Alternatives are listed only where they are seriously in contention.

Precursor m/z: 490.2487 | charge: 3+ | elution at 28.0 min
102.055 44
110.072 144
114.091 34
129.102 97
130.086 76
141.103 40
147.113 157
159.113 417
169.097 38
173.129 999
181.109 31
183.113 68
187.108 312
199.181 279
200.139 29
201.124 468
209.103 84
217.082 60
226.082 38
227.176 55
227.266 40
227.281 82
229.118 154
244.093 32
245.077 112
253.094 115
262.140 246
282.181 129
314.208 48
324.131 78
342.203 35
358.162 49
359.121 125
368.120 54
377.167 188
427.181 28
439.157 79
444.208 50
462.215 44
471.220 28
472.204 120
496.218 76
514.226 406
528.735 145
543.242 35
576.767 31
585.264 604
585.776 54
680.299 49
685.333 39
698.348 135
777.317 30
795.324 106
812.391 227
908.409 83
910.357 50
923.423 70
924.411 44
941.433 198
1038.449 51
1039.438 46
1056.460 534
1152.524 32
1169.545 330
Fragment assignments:
m/z 147.113: y1 +K
m/z 262.140: y2 +D
m/z 377.167: y3 +D
m/z 514.226: y4 +H
m/z 585.264: y5 +A
m/z 698.348: y6 +I
m/z 812.391: y7 +N
m/z 941.433: y8 +E
m/z 471.220: y8^2
m/z 1056.460: y9 +D
m/z 528.735: y9^2
m/z 1169.545: y10 +L
m/z 685.333: y12^2 +SI
m/z 187.108: b2 +VS
m/z 129.102: y1-H2O
m/z 130.086: y1-NH3
m/z 496.218: y4-H2O
m/z 923.423: y8-H2O
m/z 924.411: y8-NH3
m/z 462.215: y8-H2O^2
m/z 1038.449: y9-H2O
m/z 1039.438: y9-NH3
m/z 1152.524: y10-NH3
m/z 576.767: y10-NH3^2
m/z 169.097: b2-H2O
m/z 282.181: b3-H2O
m/z 159.113: a2
m/z 173.129: internal SI-CO
m/z 181.109: internal AH-CO
m/z 183.113: internal SI-H2O
m/z 199.181: internal IL-CO
m/z 201.124: internal SI
m/z 209.103: internal AH
m/z 217.082: internal DE-CO
m/z 226.082: internal EN-H2O
m/z 227.176: internal IL
m/z 229.118: internal LD
m/z 244.093: internal EN
m/z 245.077: internal DE
m/z 253.094: internal HD
m/z 314.208: internal SIL
m/z 324.131: internal AHD
m/z 342.203: internal ILD
m/z 358.162: internal LDE
m/z 359.121: internal DEN
m/z 368.120: internal HDD
m/z 439.157: internal AHDD
m/z 472.204: internal LDEN
m/z 102.055: immonium E
m/z 110.072: immonium H
Peptide call: VSILDENIAHDDK, probability 0.99
Modified residues: none
Theoretical neutral mass: 1467.7205 Da
Error: +2.5 ppm
Cleavages seen: 12 of 12
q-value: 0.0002

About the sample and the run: Proteolysis: trypsin. Which fragmentation method? HCD.